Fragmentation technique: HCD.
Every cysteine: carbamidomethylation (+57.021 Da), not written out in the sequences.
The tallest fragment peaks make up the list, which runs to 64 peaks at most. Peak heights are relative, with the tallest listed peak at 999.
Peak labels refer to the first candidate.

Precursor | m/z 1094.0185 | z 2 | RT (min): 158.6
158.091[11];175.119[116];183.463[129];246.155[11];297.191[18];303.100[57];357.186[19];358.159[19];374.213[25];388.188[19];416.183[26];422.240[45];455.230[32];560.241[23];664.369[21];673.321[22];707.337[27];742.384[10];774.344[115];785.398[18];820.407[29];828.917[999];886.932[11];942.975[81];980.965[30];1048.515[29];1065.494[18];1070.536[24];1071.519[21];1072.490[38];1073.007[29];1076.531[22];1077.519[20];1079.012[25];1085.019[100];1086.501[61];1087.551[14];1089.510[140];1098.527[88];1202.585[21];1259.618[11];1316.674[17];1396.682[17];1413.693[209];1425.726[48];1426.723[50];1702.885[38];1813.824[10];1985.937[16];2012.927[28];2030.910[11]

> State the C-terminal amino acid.
R (arginine).

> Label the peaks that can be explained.
y1 +R 175.12, y2 +A 246.16, y4 +GA 374.21, y11 1089.51, y12 +L 1202.59, y13 +G 1259.62, y15 +PG 1413.69, y16^2 +R 785.40, y17^2 +S 828.92, y19^2 +ID 942.98, b2 +(ac)-ME 303.10, b3 +I 416.18, b6 +DSR 774.34, b10 1098.53, b17 1813.82, b20 +GAA 2012.93, y1-NH3 158.09, y4-NH3 357.19, y11-NH3 1072.49, y15-NH3 1396.68, y17-NH3^2 820.41, a3 388.19, a10 1070.54, precursor-H2O^2 1085.02, internal EID 358.16, internal PGGLP 422.24

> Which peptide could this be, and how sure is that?
(ac)-MEIDSRPGGLPGSSCNLGAAR (confident)